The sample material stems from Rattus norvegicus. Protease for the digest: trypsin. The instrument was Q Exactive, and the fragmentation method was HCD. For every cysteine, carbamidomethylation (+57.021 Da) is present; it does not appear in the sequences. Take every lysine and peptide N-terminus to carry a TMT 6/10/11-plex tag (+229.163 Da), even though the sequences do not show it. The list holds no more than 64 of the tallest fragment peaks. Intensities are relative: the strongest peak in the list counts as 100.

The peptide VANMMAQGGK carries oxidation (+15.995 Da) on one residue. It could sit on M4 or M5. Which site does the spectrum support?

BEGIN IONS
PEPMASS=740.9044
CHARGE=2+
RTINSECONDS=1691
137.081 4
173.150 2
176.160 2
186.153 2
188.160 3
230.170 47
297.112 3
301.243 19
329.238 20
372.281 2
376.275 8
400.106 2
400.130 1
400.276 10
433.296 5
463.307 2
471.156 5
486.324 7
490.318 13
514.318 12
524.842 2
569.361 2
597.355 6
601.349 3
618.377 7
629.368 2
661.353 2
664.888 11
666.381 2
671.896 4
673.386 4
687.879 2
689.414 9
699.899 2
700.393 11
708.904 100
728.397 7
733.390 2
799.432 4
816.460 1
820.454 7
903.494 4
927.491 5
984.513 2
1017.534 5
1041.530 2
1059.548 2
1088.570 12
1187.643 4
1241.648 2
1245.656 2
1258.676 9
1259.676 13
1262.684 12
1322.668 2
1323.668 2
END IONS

When tested against b4 at 661.353 and y6 at 820.454, the placement at M4 holds and the placement at M5 does not. The position is M4, as in VANM[Oxidation]MAQGGK.

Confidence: near certain, 99%
Peak annotations: 376.275 (y1) | 433.296 (y2) | 490.318 (y3) | 618.377 (y4) | 689.414 (y5) | 820.454 (y6) | 329.238 (b1) | 400.276 (b2) | 514.318 (b3) | 661.353 (b4) | 601.349 (y4-NH3) | 903.494 (y7-CH4SO) | 1017.534 (y8-CH4SO) | 1088.570 (y9-CH4SO) | 597.355 (b4-CH4SO) | 728.397 (b5-CH4SO) | 799.432 (b6-CH4SO) | 927.491 (b7-CH4SO) | 984.513 (b8-CH4SO) | 1041.530 (b9-CH4SO) | 301.243 (a1) | 372.281 (a2) | 486.324 (a3) | 708.904 (prec-CH4SO(2+)) | 230.170 (tag ion)